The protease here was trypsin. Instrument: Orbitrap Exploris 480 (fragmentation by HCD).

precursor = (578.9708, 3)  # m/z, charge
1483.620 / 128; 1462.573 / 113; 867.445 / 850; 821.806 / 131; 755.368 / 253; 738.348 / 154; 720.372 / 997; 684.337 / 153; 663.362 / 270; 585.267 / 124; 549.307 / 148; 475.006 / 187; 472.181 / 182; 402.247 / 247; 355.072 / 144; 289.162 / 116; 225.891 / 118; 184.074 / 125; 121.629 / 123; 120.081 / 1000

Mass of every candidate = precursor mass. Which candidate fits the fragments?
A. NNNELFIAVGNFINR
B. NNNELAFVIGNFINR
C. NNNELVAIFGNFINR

Which one? C, NNNELVAIFGNFINR. Matched b and y ion counts: 7 for A, 7 for B and 10 for C.

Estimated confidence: 0.99
Peaks accounted for:
120.081: Imm-F
289.162: y2
402.247: y3
472.181: b4
549.307: y4
585.267: b5
663.362: y5
684.337: b6
720.372: y6
738.348: b7-NH3
755.368: b7
867.445: y7